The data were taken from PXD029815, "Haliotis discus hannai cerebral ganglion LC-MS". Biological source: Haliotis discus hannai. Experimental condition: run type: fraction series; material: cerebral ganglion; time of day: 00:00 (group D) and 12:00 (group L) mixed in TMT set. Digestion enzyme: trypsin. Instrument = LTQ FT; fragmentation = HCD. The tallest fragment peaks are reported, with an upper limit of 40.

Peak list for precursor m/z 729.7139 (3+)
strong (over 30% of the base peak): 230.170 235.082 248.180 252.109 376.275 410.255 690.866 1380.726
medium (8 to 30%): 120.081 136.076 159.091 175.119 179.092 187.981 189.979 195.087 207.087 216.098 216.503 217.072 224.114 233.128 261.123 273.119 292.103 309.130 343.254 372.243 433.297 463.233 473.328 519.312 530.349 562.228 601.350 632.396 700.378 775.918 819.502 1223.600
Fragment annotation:
- y1 +R, 175.119
- y4 +WTK[TMT6plex], 819.502
- y4(2+), 410.255
- y8, 1380.726
- y8(2+), 690.866
- y10(2+) +GI, 775.918
- b2 +NH, 252.109
- b3 +G, 309.130
- b2-NH3, 235.082
- b3-NH3, 292.103
- a2, 224.114
- int. HG, 195.087
- int. SQ, 216.098
- int. PY-CO, 233.128
- int. PY, 261.123
- int. GSQ, 273.119
- int. PYWD, 562.228
- immonium Y, 136.076
- immonium W, 159.091
- whole tag, 230.170
Possible identities:
  NHGSQIGIPYWDWTK[TMT6plex]R, probability 90%
Precursor error: -1.2 ppm; Matched intensity: 65%; Bonds covered: 6 of 15; From protein: Hemocyanin type 1 (A0A7R6RYX0); Residues: 3010-3025